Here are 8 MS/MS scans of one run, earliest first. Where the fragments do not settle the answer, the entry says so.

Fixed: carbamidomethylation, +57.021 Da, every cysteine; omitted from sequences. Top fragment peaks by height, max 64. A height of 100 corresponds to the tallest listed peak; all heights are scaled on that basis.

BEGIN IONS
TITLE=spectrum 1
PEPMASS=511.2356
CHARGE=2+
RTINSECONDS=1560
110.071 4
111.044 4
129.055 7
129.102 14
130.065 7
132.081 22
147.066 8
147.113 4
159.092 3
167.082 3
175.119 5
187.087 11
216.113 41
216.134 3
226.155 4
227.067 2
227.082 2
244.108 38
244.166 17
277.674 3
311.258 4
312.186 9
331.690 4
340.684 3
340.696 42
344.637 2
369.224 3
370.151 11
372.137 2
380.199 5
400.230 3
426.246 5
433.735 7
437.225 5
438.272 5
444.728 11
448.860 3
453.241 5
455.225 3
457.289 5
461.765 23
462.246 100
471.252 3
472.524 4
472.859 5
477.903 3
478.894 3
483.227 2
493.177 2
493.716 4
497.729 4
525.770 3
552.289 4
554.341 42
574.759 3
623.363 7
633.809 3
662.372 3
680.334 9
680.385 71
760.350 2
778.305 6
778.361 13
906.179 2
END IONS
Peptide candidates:
- GWGS[Phospho]PGRPK [99%]
Molecular formula: C42H65N14O14P; Calculated monoisotopic mass: 1020.4542 Da; Matched intensity: 68%; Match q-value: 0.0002; Protein's organism: Mus musculus
Fragment annotation:
y1-H2O 129.102
y1 147.113
imm(W) 159.092
a2 216.113
y2-H2O 226.155
b2 244.108
y2 244.166
y5^2 277.674
y6-H3PO4^2 312.186
y7-H3PO4^2 340.696
b4-H3PO4 370.151
y8-H3PO4^2 433.735
y4 457.289
parent-H3PO4^2 462.246
y5 554.341
y6-H3PO4 623.363
b7-H3PO4 680.334
y7-H3PO4 680.385
y7-H2O 760.350
b7 778.305
y7 778.361

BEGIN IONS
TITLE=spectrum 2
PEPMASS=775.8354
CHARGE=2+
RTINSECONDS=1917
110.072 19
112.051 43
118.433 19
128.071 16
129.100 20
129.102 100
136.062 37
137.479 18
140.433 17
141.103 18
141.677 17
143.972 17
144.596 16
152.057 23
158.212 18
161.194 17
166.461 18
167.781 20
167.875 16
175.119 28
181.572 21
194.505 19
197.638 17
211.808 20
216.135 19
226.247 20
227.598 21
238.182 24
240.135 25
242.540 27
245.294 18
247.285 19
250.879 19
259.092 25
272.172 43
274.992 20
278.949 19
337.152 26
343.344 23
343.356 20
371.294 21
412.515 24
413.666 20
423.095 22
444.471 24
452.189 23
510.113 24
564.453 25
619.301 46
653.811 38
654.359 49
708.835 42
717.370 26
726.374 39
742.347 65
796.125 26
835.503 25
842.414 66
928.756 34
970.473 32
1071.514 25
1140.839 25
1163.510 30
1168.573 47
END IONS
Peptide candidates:
- AGSS[Phospho]PTQGAQNEAPR [95%]
Molecular formula: C58H96N21O27P; Calculated monoisotopic mass: 1549.6522 Da; Matched intensity: 16%; Protein's organism: Mus musculus
Fragment annotation:
y1 175.119
y2 272.172
y12-H3PO4^2 619.301
y8 842.414
y9 970.473
y10 1071.514
y11 1168.573

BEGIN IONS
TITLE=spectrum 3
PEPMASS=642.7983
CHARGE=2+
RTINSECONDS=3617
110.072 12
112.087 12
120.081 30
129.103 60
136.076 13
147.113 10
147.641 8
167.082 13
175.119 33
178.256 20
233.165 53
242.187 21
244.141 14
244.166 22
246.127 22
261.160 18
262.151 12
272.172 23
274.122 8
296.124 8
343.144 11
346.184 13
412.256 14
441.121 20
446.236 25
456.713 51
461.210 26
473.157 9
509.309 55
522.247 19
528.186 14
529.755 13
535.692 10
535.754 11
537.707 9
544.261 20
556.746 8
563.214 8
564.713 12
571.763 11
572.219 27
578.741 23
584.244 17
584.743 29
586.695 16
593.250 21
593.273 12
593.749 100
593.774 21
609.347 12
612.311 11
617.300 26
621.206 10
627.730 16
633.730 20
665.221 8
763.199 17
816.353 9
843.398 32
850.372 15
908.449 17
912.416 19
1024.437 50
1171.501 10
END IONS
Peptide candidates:
- LFSSSSS[Phospho]PPPAK [50%]
- LFSSS[Phospho]SSPPPAK [30%]
- LFSSSS[Phospho]SPPPAK [15%]
Protein's organism: Mus musculus
Fragment annotation under the best match:
imm(F) 120.081
y1-H2O 129.103
y1 147.113
a2 233.165
b2 261.160
y4 412.256
y5 509.309
y8 850.372
y10 1024.437
y11 1171.501

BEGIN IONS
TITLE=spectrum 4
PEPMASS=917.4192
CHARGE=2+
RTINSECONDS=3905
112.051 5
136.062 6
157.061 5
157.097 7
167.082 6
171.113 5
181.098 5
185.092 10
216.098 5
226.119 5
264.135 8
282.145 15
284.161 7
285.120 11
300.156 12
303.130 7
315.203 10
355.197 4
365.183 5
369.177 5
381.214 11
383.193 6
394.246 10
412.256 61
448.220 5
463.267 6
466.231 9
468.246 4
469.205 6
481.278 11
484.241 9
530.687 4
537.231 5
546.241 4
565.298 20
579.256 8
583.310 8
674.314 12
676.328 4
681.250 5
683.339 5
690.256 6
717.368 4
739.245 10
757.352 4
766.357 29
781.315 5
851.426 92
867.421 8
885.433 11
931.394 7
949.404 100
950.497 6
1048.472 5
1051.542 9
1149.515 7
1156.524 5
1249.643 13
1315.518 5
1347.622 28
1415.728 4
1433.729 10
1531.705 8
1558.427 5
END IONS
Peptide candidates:
- SSQPSPTTVPASDS[Phospho]PPAK [99%]
Molecular formula: C74H121N20O32P; Calculated monoisotopic mass: 1832.8193 Da; Matched intensity: 80%; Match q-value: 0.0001; Protein's organism: Mus musculus
Fragment annotation:
b2-H2O 157.061
int. PS-CO 157.097
int. PS-H2O 167.082
int. PS 185.092
int. SQ 216.098
int. QP 226.119
int. PSP-H2O 264.135
int. PSP 282.145
b3-H2O 285.120
int. PTT 300.156
b3 303.130
y3 315.203
int. VPAS 355.197
int. PSPT 383.193
y4-H2O 394.246
y4 412.256
b5-H2O 469.205
y5-H3PO4 481.278
int. PSPTT 484.241
y5 579.256
int. PSPTTV 583.310
y13^2 674.314
y7-H3PO4 683.339
y15-H3PO4^2 717.368
y15-H2O^2 757.352
y15^2 766.357
y7 781.315
y9-H3PO4 851.426
b9-H2O 867.421
b9 885.433
y9-H2O 931.394
y9 949.404
y10-H3PO4 950.497
y10 1048.472
y11-H3PO4 1051.542
y11 1149.515
y13-H3PO4 1249.643
y13 1347.622
y15-H3PO4 1433.729
y15 1531.705

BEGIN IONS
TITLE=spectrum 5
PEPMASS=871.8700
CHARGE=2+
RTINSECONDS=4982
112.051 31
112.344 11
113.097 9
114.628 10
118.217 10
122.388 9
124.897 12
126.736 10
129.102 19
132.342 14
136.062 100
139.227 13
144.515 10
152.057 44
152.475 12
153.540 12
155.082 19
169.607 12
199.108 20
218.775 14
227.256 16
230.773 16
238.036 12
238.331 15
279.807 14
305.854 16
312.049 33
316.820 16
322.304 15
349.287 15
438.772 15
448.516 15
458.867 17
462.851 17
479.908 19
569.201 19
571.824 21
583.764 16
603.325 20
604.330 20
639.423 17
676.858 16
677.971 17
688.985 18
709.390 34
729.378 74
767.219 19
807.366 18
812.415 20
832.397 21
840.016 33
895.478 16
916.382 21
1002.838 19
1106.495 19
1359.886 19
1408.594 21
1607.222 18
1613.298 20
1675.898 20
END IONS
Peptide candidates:
- TPSSS[Phospho]PPVT[Phospho]PPASETK [55%]
- TPSS[Phospho]SPPVT[Phospho]PPASETK [15%]
- TPS[Phospho]SSPPVT[Phospho]PPASETK [5%]
Fragment annotation under the best match:
y1-H2O 129.102
b2 199.108
y7 729.378
y8-H3PO4 812.415
b9-H3PO4 916.382
y10 1106.495

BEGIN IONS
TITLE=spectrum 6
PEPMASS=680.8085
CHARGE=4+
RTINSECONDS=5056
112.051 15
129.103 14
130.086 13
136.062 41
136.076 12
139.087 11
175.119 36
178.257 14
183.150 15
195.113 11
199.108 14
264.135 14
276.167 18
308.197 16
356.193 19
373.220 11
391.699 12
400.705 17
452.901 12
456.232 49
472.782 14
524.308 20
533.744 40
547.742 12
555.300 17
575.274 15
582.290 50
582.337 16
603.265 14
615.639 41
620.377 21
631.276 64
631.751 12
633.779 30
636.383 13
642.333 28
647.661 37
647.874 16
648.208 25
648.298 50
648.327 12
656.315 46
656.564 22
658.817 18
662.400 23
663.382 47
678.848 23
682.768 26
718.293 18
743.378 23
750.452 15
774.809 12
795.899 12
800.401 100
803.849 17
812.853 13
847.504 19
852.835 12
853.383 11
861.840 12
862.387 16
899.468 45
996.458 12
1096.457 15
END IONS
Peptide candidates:
- S[Phospho]RS[Phospho]PLDKDAYAPSSSVVGTSVGSHR [99%]
Molecular formula: C107H176N34O45P2; Calculated monoisotopic mass: 2719.2004 Da; Matched intensity: 41%; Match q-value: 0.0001; Protein's organism: Mus musculus
Fragment annotation:
imm(Y) 136.076
y1 175.119
y8-H2O^2 391.699
y8^2 400.705
y14^3 452.901
y4 456.232
y5 555.300
b5-H3PO4 603.265
b11-H3PO4^2 633.779
y6 642.333
parent-H3PO4^4 656.315
parent-H3PO4^4+i 656.564
y14^2 678.848
b11^2 682.768
b6-H3PO4 718.293
y7 743.378
b13^2 774.809
y16^2 795.899
y8 800.401
b15-H3PO4^2 812.853
b15-H2O^2 852.835
b15^2 861.840
b16-H3PO4^2 862.387
y9 899.468

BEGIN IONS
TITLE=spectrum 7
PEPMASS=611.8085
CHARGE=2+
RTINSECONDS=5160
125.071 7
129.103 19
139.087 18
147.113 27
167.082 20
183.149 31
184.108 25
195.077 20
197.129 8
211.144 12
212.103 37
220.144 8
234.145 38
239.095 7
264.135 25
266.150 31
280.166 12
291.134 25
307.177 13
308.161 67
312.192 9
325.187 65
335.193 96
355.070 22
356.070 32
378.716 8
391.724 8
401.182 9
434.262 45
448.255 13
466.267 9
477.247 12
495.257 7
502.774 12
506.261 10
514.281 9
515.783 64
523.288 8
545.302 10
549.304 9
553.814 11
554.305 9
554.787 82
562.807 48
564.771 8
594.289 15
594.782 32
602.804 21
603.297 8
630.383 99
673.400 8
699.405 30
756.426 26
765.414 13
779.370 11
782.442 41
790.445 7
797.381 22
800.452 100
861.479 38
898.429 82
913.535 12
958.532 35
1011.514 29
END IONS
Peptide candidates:
- NPITS[Phospho]PVVTSK [99%]
Molecular formula: C50H88N13O20P; Calculated monoisotopic mass: 1221.6006 Da; Matched intensity: 61%; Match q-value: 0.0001; Protein's organism: Mus musculus
Fragment annotation:
y1-H2O 129.103
y1 147.113
int. PI-CO 183.149
a2 184.108
b2-NH3 195.077
int. PV 197.129
int. PI 211.144
b2 212.103
y2 234.145
b3-H2O 307.177
b3-NH3 308.161
int. PIT 312.192
b3 325.187
y3 335.193
y4 434.262
b5-H3PO4 495.257
y9^2 506.261
y10^2 554.787
parent-H2O^2 602.804
parent-NH3^2 603.297
y6 630.383
y7-H3PO4 699.405
y7-H2O 779.370
b8-H3PO4 790.445
y7 797.381
y8-H3PO4 800.452
y8 898.429
y9-H3PO4 913.535
y9 1011.514

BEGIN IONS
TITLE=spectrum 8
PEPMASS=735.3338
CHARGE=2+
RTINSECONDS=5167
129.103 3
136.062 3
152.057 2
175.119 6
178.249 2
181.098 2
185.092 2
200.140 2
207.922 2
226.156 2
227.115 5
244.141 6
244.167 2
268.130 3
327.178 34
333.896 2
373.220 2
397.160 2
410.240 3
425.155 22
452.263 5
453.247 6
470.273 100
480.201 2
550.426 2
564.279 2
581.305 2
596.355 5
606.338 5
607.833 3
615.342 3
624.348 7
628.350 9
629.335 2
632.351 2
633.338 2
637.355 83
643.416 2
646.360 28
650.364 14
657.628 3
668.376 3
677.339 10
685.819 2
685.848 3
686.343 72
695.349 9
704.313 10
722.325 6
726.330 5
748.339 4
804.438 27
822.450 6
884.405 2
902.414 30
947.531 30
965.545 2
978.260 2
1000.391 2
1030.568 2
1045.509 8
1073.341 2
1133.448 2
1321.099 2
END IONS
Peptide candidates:
- SRT[Phospho]PSLPT[Phospho]PPTR [99%]
Molecular formula: C56H98N18O24P2; Calculated monoisotopic mass: 1468.6477 Da; Matched intensity: 59%; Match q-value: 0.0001; Protein's organism: Mus musculus
Fragment annotation:
y1 175.119
int. PS 185.092
b2-NH3 227.115
b2 244.141
b3-H3PO4 327.178
y3 373.220
a3 397.160
b3 425.155
y4-H2O 452.263
y4-NH3 453.247
y4 470.273
b6-H3PO4 624.348
y6-H3PO4 650.364
parent-H3PO4^2 686.343
b6-H2O 704.313
b6 722.325
parent-H2O^2 726.330
y6 748.339
b8-H3PO4 902.414
y9-H3PO4 947.531
b8 1000.391
y9 1045.509

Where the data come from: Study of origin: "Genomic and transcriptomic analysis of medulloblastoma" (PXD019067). This sample is of Mus musculus origin. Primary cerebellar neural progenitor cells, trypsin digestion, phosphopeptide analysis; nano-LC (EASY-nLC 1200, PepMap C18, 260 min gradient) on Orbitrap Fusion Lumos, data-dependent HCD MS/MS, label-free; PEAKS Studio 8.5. Recorded for this sample: material: cerebellar neural progenitor cells (primary culture); extract: phosphopeptides. The proteins had been digested by trypsin.